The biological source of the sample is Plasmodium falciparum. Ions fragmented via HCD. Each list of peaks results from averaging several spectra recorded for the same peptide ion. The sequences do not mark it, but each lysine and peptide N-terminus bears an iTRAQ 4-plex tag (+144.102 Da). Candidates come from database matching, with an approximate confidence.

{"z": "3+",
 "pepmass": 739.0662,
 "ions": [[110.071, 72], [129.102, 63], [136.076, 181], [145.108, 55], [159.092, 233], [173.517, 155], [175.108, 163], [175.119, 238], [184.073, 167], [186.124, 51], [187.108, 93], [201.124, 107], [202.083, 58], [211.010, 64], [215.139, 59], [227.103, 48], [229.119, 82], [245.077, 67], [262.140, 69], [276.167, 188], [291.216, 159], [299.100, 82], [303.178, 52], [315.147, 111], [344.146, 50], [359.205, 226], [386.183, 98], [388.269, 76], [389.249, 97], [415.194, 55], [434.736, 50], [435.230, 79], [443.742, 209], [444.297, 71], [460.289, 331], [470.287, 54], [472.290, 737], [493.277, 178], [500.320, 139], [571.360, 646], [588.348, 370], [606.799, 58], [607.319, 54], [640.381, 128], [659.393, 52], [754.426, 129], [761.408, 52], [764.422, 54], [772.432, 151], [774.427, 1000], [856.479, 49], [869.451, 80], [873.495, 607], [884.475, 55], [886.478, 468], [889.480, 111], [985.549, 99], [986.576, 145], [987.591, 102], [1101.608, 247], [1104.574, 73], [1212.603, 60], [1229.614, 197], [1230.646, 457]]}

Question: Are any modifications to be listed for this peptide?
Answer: No, nothing to report.

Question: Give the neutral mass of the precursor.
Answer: 2214.177 Da, obtained as 3 × (m/z − 1.00728).

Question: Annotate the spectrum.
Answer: tag ion = 145.11, imm. W = 159.09, y1 = 175.12, internal SN-H2O = 184.07, y3-H2O^2 = 186.12, internal VS = 187.11, internal VE-CO = 201.12, internal SN = 202.08, internal IT = 215.14, internal VE = 229.12, internal ED = 245.08, y2 = 276.17, internal WQ = 315.15, internal VED = 344.15, b2 = 359.21, internal WQA = 386.18, y3 = 389.25, internal VSNN = 415.19, a3 = 444.30, y4 = 460.29, b3 = 472.29, b4 = 571.36, y5 = 588.35, y10-NH3^2 = 607.32, b5-H2O = 640.38, b6-H2O = 754.43, b6 = 772.43, y6 = 774.43, b7-NH3 = 869.45, y7 = 873.50, b7 = 886.48, b8 = 985.55, y8 = 986.58, y8 iso1 = 987.59, y9 = 1101.61, b10 = 1229.61, y10 = 1230.65

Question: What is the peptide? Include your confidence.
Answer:
* DVIVSNNVEDIVWQAITR - very high

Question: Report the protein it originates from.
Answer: Plasmepsin V (PMV, Q8I6Z5), residues 319 to 336.